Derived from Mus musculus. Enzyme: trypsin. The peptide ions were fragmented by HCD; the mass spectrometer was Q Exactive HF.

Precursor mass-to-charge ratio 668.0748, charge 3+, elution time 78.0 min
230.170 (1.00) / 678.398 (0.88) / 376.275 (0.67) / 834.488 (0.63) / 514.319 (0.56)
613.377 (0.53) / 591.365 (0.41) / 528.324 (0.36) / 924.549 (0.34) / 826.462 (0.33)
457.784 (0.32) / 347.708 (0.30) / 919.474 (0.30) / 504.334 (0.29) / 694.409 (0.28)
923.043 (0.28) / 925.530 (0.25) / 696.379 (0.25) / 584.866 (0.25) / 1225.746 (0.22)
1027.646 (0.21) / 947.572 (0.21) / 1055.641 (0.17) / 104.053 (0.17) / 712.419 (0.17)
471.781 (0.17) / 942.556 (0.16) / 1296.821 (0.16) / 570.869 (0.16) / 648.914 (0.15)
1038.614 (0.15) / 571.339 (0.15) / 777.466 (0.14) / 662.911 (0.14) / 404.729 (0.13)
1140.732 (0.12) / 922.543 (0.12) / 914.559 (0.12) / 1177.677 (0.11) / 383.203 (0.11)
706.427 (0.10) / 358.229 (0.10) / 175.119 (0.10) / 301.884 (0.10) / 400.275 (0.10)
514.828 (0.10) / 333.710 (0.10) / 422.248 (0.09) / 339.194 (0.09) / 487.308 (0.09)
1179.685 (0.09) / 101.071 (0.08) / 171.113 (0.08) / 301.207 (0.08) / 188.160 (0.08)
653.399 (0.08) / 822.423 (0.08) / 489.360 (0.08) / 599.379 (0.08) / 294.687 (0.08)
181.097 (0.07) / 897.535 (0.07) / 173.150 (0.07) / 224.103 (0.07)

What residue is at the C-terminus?
It is lysine (K).

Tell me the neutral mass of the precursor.
2001.203 Da = 3 × (m/z − 1.00728).

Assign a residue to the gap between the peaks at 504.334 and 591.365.
Gap of 87.031 observed, consistent with residue mass 87.032 for serine (S).

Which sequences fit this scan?
(+229.16)-TTRPTGVLLGVSSQK(+229.16) - confident, 99%

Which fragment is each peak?
101.07 (immonium Q); 171.11 (internal-LG); 230.17 (cleaved tag); 294.69 (b3^2); 376.28 (y1); 422.25 (b6^2); 471.78 (b7^2); 487.31 (y2-17); 504.33 (y2); 528.32 (b8^2); 571.34 (b3-17); 584.87 (b9^2); 591.37 (y3); 613.38 (b10^2); 662.91 (b11^2); 678.40 (y4); 706.43 (b12^2); 777.47 (y5); 826.46 (b6-17); 834.49 (y6); 914.56 (a7); 924.55 (b7-18); 925.53 (b7-17); 942.56 (b7); 947.57 (y7); 1027.65 (a8); 1038.61 (b8-17); 1055.64 (b8); 1225.75 (b10)